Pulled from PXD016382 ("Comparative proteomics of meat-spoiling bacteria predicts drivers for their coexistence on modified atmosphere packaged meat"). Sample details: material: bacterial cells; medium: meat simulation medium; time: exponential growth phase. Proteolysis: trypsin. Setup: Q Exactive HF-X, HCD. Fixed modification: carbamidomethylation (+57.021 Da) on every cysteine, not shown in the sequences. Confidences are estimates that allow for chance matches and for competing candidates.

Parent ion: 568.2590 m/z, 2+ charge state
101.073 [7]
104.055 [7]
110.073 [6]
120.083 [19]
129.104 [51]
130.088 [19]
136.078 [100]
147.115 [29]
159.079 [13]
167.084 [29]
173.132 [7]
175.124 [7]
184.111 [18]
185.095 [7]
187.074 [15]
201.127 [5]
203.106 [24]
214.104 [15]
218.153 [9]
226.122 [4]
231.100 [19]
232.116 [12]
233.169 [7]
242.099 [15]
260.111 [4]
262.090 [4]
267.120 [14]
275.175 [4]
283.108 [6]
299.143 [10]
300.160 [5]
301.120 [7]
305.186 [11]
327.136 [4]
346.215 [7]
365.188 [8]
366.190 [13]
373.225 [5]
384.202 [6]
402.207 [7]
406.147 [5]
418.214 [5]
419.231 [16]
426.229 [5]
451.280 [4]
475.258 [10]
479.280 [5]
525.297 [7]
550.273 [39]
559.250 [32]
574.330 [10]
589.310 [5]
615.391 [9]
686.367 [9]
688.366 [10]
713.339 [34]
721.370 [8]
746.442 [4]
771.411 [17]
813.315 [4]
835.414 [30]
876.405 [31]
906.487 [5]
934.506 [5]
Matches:
1. QMYYMNSAK (confidence 0.99)
Chemical formula: C49H74N12O15S2
Monoisotopic mass: 1134.4838 Da
Error: +17.3 ppm
Matched intensity: 54%
Cleavages seen: 7 of 8
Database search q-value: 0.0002
Protein: endopeptidase La (BTBSAS_30090, A0A1D2LHV6)
Residues: 101-109
Neutral mass: 1134.503 Da
Order taken from the database: Q1-M2
Identified fragments: {"101.073": "a1", "104.055": "imm. M", "129.104": "y1-H2O", "130.088": "y1-NH3", "136.078": "imm. Y", "147.115": "y1", "159.079": "SA internal", "201.127": "y2-NH3", "218.153": "y2", "232.116": "a2", "242.099": "b2-H2O", "260.111": "b2", "299.143": "YY-CO internal", "305.186": "y3", "327.136": "YY internal", "402.207": "y4-NH3", "406.147": "b3-NH3", "419.231": "y4", "550.273": "y5", "559.250": "precursor-H2O++", "713.339": "y6", "813.315": "b6-H2O", "876.405": "y7"}
Looks chimeric with: DAINM[+15.9949]VEAGAK/2 at m/z 567.78, with b2 187.074, y3 275.175, b3 300.160, y4 346.215, y5 475.258, y6 574.330, y7 721.370, y8 835.414